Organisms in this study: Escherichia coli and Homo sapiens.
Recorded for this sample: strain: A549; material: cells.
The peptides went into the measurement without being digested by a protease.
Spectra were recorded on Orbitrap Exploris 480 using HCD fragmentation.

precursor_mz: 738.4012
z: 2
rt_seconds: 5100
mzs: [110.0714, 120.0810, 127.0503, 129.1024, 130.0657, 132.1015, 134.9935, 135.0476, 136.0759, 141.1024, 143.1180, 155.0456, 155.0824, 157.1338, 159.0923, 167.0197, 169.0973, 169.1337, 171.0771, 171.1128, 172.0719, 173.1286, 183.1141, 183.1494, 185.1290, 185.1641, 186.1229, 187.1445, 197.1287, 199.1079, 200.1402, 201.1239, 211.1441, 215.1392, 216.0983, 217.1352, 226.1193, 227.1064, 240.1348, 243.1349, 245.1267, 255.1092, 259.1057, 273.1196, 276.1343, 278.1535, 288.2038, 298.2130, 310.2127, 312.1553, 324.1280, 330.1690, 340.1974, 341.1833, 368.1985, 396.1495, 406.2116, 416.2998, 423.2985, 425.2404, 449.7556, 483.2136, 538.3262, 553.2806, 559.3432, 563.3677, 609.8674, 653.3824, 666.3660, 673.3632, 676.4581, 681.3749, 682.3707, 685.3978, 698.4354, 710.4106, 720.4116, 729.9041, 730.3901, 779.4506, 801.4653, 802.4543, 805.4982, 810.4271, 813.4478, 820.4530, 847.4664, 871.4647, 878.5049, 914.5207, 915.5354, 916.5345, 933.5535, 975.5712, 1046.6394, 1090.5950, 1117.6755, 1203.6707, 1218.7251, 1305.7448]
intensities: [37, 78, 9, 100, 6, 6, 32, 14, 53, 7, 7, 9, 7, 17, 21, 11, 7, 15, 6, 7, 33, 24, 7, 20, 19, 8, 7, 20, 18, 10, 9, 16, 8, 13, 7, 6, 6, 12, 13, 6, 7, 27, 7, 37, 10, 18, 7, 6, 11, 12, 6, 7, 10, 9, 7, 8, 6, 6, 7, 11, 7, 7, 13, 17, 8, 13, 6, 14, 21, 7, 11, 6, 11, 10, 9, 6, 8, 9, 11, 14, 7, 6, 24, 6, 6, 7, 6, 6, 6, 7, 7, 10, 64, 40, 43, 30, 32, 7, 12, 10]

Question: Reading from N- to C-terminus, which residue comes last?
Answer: M (methionine).

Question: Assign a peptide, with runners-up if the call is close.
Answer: GNTIDPVILFQKM
Conf.: 0.99
Runners-up: none close

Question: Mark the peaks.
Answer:
imm(F) 120.0810
b2-NH3 155.0456
b2 172.0719
a3 245.1267
b3-H2O 255.1092
b3 273.1196
y2 278.1535
int PVI 310.2127
int DPV 312.1553
int TID 330.1690
y3 406.2116
int PVIL 423.2985
int IDPV 425.2404
y4 553.2806
y5 666.3660
y6 779.4506
y8 975.5712
y9 1090.5950
y10 1203.6707

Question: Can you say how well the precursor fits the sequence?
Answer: The deviation from the calculated m/z of 738.4000 is +1.7 ppm.